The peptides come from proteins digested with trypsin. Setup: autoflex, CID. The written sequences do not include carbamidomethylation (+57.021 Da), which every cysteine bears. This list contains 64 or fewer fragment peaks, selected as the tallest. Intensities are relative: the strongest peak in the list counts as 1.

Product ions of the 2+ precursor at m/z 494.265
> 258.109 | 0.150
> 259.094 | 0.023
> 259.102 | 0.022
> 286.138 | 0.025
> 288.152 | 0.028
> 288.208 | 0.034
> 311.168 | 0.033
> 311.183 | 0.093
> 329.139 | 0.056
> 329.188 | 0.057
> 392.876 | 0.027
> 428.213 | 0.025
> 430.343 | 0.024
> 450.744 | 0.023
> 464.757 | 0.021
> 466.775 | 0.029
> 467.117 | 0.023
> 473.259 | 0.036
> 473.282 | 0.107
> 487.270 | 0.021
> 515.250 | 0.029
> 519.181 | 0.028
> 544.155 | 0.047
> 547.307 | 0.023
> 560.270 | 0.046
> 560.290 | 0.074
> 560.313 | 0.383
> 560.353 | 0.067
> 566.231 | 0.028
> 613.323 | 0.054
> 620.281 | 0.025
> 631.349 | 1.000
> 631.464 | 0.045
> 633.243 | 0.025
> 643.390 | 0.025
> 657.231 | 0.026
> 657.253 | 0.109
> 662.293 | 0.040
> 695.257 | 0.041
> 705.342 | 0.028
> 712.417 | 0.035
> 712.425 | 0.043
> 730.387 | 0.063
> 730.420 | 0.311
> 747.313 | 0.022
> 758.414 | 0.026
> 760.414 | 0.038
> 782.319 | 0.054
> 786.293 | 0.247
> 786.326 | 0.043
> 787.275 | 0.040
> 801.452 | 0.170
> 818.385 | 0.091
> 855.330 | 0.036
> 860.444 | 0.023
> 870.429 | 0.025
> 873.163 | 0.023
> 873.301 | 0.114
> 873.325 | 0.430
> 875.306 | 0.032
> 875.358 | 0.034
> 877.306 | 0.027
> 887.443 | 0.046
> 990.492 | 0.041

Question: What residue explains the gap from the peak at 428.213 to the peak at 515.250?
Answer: The gap is 87.037, which matches serine (S), residue mass 87.032.

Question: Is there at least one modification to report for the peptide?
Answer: No, none.

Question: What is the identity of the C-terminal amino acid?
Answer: Arginine [R].

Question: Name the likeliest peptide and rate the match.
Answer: ADAVASGQLR, high

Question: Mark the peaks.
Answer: 631.349 is y6+ | 560.313 is y5+ | 730.420 is y7+ | 801.452 is y8+ | 258.109 is b3+ | 473.282 is y4+ | 712.417 is y7-H2O+ | 288.208 is y2+ | 515.250 is b6+ | 428.213 is b5+ | 286.138 is internal DAV